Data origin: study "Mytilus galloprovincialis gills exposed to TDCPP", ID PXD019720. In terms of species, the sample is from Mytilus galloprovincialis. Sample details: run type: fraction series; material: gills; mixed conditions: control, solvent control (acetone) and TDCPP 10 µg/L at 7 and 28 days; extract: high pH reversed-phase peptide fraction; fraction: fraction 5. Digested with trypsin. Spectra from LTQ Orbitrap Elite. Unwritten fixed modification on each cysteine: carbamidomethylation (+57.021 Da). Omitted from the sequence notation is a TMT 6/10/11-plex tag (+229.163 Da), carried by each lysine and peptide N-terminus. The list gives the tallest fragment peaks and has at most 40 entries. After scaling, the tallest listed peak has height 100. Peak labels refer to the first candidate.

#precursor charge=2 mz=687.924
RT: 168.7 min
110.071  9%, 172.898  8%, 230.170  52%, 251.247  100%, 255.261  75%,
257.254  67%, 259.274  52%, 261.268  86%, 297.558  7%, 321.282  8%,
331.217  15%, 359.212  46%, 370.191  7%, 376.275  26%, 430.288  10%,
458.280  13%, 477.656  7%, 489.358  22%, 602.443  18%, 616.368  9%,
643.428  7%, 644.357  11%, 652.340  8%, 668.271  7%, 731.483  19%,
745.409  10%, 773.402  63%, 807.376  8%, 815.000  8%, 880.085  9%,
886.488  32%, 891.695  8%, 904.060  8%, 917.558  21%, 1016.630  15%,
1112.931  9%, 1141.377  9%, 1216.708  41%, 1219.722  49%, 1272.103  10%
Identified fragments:
y1: 376.275
y2: 489.358
y3: 602.443
y4: 731.483
y5: 917.558
y6: 1016.630
b1: 359.212
b2: 458.280
b3: 644.357
b4: 773.402
b5: 886.488
a1: 331.217
a2: 430.288
a3: 616.368
a4: 745.409
intact tag: 230.170
Candidate peptides:
#1 EVWELLK | 99%
PTMs: only the fixed ones
Elemental formula: C60[13C]8H109N11[15N]2O16
Calculated mass: 1373.8324 Da
Bonds covered: 6 of 6
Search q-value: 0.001
Source protein: Androglobin (MGAL_10B065436, A0A8B6EPP0)
Protein positions: 287-293
Species: Mytilus galloprovincialis